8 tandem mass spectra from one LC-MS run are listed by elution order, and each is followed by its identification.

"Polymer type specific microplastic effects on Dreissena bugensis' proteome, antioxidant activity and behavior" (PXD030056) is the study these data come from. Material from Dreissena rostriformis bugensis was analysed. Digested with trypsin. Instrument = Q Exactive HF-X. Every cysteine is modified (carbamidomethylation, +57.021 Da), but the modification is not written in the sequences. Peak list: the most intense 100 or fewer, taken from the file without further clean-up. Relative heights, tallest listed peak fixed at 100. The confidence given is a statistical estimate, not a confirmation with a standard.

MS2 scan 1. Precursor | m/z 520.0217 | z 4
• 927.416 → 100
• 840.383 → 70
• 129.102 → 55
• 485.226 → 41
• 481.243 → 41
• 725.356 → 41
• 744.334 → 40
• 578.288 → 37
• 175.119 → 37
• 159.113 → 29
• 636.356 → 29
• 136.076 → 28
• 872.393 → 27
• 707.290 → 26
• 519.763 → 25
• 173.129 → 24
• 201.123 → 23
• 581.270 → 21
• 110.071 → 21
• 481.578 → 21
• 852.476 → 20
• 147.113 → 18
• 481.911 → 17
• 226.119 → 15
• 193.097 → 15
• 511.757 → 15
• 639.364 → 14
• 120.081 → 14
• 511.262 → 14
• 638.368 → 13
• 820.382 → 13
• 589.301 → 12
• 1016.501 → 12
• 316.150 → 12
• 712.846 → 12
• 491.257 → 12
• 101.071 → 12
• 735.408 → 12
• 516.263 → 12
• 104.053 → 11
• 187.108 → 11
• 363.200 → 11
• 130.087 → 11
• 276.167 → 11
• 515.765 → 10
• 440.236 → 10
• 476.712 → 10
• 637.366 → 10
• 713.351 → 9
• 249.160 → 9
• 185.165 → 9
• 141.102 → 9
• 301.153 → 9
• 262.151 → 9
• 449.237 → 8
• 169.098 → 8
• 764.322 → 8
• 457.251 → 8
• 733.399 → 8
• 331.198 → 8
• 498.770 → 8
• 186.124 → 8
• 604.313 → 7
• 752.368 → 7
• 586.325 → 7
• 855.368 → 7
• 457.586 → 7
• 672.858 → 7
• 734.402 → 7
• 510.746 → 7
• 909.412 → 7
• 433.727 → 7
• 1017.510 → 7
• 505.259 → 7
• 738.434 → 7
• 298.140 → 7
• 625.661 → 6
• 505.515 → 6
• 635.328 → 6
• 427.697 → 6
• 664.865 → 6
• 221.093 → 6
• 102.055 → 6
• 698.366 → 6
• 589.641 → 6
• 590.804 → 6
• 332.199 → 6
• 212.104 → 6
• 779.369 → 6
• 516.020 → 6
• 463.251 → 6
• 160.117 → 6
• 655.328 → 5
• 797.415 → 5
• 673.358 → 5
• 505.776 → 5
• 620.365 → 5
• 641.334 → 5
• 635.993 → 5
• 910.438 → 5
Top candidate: IRRPNMELCRDPVQHR, 90%
Modifications: only the fixed ones
Intensity explained: 21%
Labelled peaks: imm Q 101.07, imm E 102.06, imm M 104.05, imm H 110.07, y1 175.12, y3 440.24, b7(2+) 449.24, b11(3+) 481.24, b11(3+) iso1 481.58, b11(3+) iso2 481.91, b8(2+) 505.78, precursor-17(4+) 515.77, precursor-17(4+) iso1 516.02, b14(3+) 589.30, b14(3+) iso1 589.64, y9(2+) 590.80, b5-17 620.37, y5 636.36, y5 iso1 637.37, y10(2+) 655.33, b11-17(2+) 712.85, b11-17(2+) iso1 713.35
Looks chimeric with: APQYSMTSR/2 at m/z 520.74, with b2 169.10, y2 262.15, y3 363.20, y5 581.27, y6 744.33, y7 872.39

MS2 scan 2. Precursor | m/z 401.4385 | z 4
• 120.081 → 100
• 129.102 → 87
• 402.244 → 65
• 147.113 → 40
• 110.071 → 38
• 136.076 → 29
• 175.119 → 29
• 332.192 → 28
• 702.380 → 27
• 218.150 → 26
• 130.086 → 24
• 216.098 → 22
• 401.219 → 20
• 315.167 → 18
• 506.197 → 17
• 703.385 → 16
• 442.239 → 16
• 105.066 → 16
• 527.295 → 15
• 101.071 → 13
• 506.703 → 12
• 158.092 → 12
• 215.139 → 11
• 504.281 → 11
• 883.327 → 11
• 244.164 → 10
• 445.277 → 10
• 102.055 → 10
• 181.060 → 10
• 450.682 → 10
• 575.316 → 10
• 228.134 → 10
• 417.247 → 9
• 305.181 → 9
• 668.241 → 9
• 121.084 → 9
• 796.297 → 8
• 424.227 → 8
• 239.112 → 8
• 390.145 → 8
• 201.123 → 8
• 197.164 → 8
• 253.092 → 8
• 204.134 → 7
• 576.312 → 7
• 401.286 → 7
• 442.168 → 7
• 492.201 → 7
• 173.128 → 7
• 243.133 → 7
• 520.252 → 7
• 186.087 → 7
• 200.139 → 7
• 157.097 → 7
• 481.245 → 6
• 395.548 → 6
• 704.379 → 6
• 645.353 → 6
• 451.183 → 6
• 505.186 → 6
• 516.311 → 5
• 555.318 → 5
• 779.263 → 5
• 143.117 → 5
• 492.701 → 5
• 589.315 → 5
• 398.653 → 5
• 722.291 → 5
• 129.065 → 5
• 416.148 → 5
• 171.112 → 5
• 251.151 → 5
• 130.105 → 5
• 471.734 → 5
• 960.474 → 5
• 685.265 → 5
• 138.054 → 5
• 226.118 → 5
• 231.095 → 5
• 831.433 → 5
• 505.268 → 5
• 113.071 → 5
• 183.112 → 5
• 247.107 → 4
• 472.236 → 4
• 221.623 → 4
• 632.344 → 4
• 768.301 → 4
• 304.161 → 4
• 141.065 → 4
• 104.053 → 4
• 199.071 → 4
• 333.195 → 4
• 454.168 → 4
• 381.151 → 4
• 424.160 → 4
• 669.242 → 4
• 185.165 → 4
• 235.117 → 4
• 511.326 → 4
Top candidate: SQYDHHDQFLNAK, 99%
Modifications: none
Intensity explained: 46%
Labelled peaks: imm Q 101.07, imm H 110.07, imm F 120.08, imm F iso1 121.08, y1-18 129.10, y1-17 130.09, y1-18 iso1 130.11, imm Y 136.08, y1 147.11, b2-17 199.07, y2-18 200.14, y2-17 201.12, b2 216.10, y2 218.15, y3-17 315.17, y3 332.19, y3 iso1 333.20, HDQ internal 381.15, b7(2+) 442.17, y4 445.28, b8(2+) 506.20, b8(2+) iso1 506.70, y5-17 575.32, b6 768.30, b7 883.33
Looks chimeric with: KIEEFIHTGK/3 at m/z 401.23, with y2 204.13, y3 305.18, y4 442.24, y7 831.43, y8 960.47

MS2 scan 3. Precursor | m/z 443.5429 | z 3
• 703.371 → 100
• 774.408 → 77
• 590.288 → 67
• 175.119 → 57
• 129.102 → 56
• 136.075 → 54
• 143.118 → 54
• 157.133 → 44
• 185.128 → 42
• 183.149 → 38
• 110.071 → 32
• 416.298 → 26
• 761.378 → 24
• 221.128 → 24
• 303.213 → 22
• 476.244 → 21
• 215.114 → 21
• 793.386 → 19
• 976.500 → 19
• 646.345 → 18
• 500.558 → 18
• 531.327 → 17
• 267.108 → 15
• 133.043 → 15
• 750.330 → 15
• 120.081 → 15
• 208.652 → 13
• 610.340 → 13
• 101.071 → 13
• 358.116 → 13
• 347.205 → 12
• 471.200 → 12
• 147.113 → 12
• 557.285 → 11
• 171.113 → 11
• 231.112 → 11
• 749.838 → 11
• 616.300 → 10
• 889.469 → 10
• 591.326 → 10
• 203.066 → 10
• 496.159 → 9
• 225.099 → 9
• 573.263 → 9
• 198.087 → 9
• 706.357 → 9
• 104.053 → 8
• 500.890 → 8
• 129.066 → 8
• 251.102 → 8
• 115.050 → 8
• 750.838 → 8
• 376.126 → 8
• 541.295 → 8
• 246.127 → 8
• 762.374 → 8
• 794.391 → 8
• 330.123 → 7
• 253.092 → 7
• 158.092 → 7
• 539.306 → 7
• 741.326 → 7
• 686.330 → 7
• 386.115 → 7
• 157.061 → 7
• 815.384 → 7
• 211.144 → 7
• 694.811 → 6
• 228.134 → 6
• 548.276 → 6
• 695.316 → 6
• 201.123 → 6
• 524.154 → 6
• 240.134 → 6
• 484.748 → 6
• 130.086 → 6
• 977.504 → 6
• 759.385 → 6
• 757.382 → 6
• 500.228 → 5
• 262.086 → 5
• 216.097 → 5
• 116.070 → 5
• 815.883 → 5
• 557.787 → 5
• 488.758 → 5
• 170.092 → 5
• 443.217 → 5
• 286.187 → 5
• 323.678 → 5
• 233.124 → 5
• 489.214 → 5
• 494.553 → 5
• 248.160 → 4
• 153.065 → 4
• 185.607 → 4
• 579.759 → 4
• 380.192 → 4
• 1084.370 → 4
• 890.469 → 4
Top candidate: GISDYSDGMQKK, 90%
Modifications: none
Intensity explained: 18%
Labelled peaks: imm Q 101.07, imm M 104.05, y1-18 129.10, y1-17 130.09, imm Y 136.08, a2 143.12, y1 147.11, b2 171.11, b3-18 240.13, y10(2+) 579.76, y5 591.33, y6 706.36, y7 793.39, y7 iso1 794.39
Looks chimeric with: GGTCIPIQCDHSKDDDIKR/5 at m/z 443.81, with b2 115.05, y1 175.12, b3 216.10, y2 303.21, b4 376.13, y3 416.30, b5 489.21, y4 531.33, y6 761.38, y7 889.47, y8 976.50

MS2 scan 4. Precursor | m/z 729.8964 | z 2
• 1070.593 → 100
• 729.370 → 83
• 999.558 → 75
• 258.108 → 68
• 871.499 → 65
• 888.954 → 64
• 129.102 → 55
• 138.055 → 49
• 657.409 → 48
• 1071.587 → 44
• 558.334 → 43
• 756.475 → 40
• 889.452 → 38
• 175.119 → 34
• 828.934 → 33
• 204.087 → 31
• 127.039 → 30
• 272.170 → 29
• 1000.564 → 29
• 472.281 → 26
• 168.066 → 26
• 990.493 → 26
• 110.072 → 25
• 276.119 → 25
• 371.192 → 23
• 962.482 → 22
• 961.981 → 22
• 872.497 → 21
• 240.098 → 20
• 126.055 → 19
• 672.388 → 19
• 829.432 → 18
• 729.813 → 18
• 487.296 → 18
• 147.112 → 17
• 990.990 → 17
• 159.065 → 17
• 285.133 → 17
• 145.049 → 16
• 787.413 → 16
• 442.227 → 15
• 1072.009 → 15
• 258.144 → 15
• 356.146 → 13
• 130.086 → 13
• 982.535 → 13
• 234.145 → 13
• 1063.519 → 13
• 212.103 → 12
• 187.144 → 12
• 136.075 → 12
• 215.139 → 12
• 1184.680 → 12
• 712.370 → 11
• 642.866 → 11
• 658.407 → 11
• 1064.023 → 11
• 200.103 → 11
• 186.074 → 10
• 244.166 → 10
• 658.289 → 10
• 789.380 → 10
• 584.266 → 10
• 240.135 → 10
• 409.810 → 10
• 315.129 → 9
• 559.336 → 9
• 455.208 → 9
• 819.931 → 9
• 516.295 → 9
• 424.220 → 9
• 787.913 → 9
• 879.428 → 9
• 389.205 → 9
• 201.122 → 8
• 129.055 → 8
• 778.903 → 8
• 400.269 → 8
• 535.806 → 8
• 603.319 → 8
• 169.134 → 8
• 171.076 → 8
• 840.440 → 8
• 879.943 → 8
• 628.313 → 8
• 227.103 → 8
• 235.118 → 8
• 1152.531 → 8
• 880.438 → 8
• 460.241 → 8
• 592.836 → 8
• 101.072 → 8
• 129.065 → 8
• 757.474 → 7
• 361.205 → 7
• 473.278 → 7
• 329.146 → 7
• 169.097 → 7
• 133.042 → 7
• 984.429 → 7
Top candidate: SSTLAQDVVASKPR, 99%
Modifications: none
Intensity explained: 41%
Labelled peaks: imm Q 101.07, y1 175.12, VAS-18 internal 240.14, b3-18 258.11, VAS internal 258.14, y2 272.17, b3 276.12, AQD internal 315.13, b4-18 371.19, b4 389.21, y3 400.27, b5-18 442.23, b5 460.24, y4 487.30, y10(2+) 535.81, y5 558.33, y5 iso1 559.34, y12(2+) 642.87, y6 657.41, y6 iso1 658.41, y7 756.48, y7 iso1 757.47, y8 871.50, y8 iso1 872.50, y9-17 982.54, y9 999.56, y9 iso1 1000.56, y10 1070.59, y10 iso1 1071.59

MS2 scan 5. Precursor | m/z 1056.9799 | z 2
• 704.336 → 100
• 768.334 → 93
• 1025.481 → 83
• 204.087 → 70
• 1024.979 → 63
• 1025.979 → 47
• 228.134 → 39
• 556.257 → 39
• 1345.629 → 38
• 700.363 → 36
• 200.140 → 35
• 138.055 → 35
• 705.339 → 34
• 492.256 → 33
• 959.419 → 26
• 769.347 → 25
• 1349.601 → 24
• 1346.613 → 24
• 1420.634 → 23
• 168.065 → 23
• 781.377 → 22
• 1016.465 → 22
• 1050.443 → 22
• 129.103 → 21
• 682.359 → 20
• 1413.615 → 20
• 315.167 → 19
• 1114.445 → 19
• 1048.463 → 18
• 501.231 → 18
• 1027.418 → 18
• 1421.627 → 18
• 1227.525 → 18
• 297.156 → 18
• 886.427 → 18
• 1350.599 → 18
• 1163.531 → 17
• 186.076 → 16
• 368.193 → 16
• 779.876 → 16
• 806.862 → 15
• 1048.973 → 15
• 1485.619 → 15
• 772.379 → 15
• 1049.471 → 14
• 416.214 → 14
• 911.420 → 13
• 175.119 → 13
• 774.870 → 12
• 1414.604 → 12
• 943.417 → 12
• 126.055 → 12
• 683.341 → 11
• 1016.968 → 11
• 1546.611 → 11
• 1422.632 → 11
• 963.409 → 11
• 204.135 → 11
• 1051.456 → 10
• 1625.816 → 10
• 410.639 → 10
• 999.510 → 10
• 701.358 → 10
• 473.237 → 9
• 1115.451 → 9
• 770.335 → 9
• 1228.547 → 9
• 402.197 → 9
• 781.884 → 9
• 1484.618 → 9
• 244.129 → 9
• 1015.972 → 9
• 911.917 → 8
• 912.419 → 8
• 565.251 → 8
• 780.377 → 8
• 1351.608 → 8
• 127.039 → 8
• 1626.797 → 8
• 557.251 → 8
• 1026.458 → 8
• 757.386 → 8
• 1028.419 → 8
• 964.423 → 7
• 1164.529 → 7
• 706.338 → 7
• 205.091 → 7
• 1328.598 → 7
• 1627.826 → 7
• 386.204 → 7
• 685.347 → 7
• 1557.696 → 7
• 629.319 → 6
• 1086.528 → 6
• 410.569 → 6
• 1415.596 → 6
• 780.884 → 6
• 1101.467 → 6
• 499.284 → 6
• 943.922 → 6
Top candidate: NLSADKAGELSGSDPDYAM[+15.9949]R, 99%
Modifications: oxidation on M19
Intensity explained: 67%
Labelled peaks: y1 175.12, a2 200.14, b2 228.13, b3-18 297.16, b3 315.17, b4-18 368.19, b4 386.20, SADK internal 402.20, a5 473.24, y4-64 492.26, b5 501.23, y4 556.26, b6 629.32, b7-18 682.36, b7-17 683.34, b7 700.36, y6-64 704.34, y6-64 iso1 705.34, y6-64 iso2 706.34, b8 757.39, y6 768.33, y15-64(2+) 774.87, y15(2+) 806.86, b9 886.43, y18-64(2+) 911.42, y18-64(2+) iso1 911.92, y18-64(2+) iso2 912.42, y18(2+) 943.42, y18(2+) iso1 943.92, b10 999.51, precursor-64(2+) 1024.98, precursor-64(2+) iso1 1025.48, precursor-64(2+) iso2 1025.98, y9 1027.42, y9 iso1 1028.42, precursor-17(2+) 1048.46, precursor-17(2+) iso1 1048.97, precursor-17(2+) iso2 1049.47, y10-64 1050.44, y10-64 iso1 1051.46, y10 1114.45, y10 iso1 1115.45, y11-64 1163.53, y11-64 iso1 1164.53, y11 1227.53, b14-17 1328.60, b14 1345.63, y13-64 1349.60, y13-64 iso1 1350.60, y13-64 iso2 1351.61, y14-64 1420.63, y14-64 iso1 1421.63, y14-64 iso2 1422.63, y14 1484.62, y14 iso1 1485.62, b16 1557.70

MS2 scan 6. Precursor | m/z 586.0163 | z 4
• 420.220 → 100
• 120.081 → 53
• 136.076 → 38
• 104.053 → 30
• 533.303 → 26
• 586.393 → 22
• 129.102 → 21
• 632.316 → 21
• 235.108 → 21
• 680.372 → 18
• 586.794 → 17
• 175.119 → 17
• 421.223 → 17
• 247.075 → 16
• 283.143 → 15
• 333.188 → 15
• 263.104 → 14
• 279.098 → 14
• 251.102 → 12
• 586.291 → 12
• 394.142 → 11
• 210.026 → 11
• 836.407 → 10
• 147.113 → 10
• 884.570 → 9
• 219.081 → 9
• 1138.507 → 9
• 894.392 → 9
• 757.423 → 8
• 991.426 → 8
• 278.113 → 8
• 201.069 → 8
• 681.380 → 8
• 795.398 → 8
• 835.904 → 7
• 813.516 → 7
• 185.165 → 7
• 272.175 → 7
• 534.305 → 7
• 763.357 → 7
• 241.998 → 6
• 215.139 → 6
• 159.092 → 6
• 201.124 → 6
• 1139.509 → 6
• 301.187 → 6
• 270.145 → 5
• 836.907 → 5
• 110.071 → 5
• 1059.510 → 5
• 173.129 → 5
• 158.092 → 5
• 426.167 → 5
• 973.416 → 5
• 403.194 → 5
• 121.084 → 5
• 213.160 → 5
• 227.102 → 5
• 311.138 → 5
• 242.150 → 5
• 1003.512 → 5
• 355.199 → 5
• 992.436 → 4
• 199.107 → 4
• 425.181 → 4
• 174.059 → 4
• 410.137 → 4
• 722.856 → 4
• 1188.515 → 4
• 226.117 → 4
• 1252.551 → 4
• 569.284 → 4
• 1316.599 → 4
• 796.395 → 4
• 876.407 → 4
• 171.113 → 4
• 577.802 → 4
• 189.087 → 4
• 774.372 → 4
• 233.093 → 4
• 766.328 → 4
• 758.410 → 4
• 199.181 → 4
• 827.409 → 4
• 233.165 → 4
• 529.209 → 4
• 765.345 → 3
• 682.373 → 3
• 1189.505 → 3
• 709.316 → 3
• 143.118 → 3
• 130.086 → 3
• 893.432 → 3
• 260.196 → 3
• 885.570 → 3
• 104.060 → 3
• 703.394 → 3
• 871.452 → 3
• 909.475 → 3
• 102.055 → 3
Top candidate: MDFYNPEKKDDYDFISGTR, 99%
Modifications: none
Intensity explained: 60%
Labelled peaks: imm E 102.06, imm M 104.05, imm F 120.08, imm F iso1 121.08, imm Y 136.08, y1-17 158.09, IS-28 internal 173.13, y1 175.12, PE-28 internal 199.11, IS internal 201.12, a2 219.08, PE internal 227.10, DF-28 internal 235.11, b2 247.08, DY-28 internal 251.10, DF internal 263.10, YN internal 278.11, DY internal 279.10, FY-28 internal 283.14, FY internal 311.14, y3 333.19, PEK internal 355.20, b3 394.14, y4-17 403.19, y4 420.22, y4 iso1 421.22, FYN internal 425.18, DFY internal 426.17, y5 533.30, y5 iso1 534.31, y6 680.37, y6 iso1 681.38, y12(2+) 722.86, y7 795.40, y7 iso1 796.40, y14(2+) 835.90, y14(2+) iso1 836.41, y14(2+) iso2 836.91, y10 1188.52, y11 1316.60

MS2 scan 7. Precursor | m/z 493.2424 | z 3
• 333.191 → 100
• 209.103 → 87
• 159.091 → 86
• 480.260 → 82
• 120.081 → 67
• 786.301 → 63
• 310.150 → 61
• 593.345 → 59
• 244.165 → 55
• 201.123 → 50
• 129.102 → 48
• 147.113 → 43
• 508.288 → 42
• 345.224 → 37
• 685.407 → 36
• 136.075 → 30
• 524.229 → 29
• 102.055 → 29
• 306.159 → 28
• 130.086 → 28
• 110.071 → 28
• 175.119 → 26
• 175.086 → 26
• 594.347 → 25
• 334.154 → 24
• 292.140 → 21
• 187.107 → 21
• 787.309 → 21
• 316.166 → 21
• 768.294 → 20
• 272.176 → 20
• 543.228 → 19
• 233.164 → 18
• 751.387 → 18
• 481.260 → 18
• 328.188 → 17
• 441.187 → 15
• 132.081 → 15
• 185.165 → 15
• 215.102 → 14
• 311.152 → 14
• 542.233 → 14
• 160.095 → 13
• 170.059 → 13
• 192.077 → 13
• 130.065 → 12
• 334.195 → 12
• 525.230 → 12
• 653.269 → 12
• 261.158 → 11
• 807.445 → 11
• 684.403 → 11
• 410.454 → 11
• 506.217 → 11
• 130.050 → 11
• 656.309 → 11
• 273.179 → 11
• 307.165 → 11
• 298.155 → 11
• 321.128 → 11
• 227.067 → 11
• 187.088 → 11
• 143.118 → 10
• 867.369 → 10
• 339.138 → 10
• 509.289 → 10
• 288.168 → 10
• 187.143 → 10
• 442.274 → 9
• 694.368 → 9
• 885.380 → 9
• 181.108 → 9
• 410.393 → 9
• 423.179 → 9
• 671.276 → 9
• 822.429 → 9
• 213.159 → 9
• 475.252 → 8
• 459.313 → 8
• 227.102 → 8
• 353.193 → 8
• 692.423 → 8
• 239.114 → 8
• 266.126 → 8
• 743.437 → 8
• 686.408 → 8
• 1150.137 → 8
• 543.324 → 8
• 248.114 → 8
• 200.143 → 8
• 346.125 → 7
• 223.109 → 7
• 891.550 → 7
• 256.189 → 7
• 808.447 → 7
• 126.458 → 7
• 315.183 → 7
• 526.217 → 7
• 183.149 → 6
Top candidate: AHTMTEDVLFWK, 99%
Modifications: none
Intensity explained: 64%
Labelled peaks: imm E 102.06, imm H 110.07, imm F 120.08, y1-18 129.10, y1-17 130.09, y1 147.11, imm W 159.09, imm W iso1 160.10, a2 181.11, VL-28 internal 185.17, DV-28 internal 187.11, b2 209.10, VL internal 213.16, DV internal 215.10, LF-28 internal 233.16, HT internal 239.11, LF internal 261.16, b3-18 292.14, FW-28 internal 306.16, b3 310.15, b3 iso1 311.15, y2-18 315.18, y2-17 316.17, DVL internal 328.19, y2 333.19, FW internal 334.15, y2 iso1 334.20, TED internal 346.13, b4-18 423.18, b4 441.19, DVLF internal 475.25, y3 480.26, y3 iso1 481.26, b5-18 524.23, b5-18 iso1 525.23, b5 542.23, y4 593.35, y4 iso1 594.35, b6-18 653.27, b6 671.28, y5 692.42, b7-18 768.29, b7 786.30, b7 iso1 787.31, y6 807.45, y6 iso1 808.45, b8-18 867.37, b8 885.38

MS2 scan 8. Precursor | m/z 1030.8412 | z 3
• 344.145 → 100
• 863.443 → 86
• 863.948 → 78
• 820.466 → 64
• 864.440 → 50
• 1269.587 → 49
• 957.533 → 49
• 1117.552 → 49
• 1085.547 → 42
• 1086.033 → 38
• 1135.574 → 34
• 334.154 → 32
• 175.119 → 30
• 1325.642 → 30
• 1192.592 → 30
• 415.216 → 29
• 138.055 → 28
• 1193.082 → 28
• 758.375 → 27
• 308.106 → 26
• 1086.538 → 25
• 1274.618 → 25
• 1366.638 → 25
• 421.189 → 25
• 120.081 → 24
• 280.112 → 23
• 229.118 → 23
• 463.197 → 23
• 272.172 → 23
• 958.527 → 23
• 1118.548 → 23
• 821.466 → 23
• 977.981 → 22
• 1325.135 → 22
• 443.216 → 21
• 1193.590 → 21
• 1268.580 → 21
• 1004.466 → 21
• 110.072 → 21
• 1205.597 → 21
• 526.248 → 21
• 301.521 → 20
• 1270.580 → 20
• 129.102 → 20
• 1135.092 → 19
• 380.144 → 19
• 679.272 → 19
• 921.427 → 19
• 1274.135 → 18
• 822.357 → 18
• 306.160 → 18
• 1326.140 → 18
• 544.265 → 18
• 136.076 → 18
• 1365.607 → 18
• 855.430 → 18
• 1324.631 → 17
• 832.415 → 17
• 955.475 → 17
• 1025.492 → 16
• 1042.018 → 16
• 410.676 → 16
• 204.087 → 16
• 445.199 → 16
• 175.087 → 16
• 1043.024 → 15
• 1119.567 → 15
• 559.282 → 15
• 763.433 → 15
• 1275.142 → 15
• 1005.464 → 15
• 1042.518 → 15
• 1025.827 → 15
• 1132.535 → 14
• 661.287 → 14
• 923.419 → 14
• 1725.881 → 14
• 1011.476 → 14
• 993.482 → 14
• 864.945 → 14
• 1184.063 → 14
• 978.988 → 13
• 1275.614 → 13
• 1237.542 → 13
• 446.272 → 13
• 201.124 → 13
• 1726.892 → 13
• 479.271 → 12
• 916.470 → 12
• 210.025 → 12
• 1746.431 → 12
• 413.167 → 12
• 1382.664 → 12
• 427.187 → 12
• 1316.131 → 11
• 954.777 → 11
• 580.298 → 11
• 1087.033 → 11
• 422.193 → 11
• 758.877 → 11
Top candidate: LDDVTYDVSKNDPLGNNLCHGGFIGLTR, 99%
Modifications: only the fixed ones
Intensity explained: 52%
Labelled peaks: imm H 110.07, imm F 120.08, imm Y 136.08, y1 175.12, a2 201.12, b2 229.12, b3 344.15, TYD internal 380.14, a4 415.22, b4 443.22, y4 446.27, y9(2+) 479.27, b5-18 526.25, b5 544.27, y10(2+) 559.28, y14(2+) 758.38, y14(2+) iso1 758.88, y7 763.43, y8 820.47, y8 iso1 821.47, b7 822.36, y16(2+) 863.44, y16(2+) iso1 863.95, b8 921.43, y9 957.53, y18(2+) 977.98, y19(2+) 1042.02, y19(2+) iso1 1042.52, y19(2+) iso2 1043.02, y20(2+) 1085.55, y10 1117.55, y10 iso1 1118.55, y21(2+) 1135.09, y22-17(2+) 1184.06, y22(2+) 1192.59, y23(2+) 1274.14, y24-17(2+) 1316.13, y24(2+) 1324.63, y24(2+) iso1 1325.14, y24(2+) iso2 1325.64, y24(2+) iso3 1326.14, b12 1365.61, y16 1725.88, y16 iso1 1726.89